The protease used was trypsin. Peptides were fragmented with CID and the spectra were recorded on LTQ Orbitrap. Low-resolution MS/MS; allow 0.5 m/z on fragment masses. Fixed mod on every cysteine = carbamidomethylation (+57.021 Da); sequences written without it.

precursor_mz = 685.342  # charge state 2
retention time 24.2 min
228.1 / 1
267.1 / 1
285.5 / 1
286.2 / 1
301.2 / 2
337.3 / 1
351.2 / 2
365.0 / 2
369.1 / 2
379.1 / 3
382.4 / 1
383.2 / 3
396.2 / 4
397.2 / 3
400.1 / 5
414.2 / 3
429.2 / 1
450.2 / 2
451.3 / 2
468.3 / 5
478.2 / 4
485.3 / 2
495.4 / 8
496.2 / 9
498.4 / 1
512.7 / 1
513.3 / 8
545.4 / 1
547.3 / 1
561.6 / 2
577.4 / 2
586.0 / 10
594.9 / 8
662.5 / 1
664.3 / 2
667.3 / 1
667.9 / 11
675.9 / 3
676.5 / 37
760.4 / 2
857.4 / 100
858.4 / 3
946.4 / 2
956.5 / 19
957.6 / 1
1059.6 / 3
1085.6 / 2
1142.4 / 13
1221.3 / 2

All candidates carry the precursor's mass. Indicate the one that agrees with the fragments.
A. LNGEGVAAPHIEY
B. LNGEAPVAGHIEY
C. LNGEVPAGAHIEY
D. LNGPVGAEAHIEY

Pick C, LNGEVPAGAHIEY. Looking at matched b and y ions, we get 12 for A, 11 for B, 14 for C and 9 for D.

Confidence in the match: confident
Fragment ions:
y8 857.4
precursor-H2O++ 676.5
y9 956.5
y11 1142.4
b12-H2O++ 586.0
b5-NH3 496.2
b5-H2O 495.4
b5 513.3
b12++ 594.9
b4-H2O 396.2
b4 414.2
y8 13C 858.4
b11 1059.6
a5 485.3
y7 760.4
b10 946.4
y9 13C 957.6
b3-H2O 267.1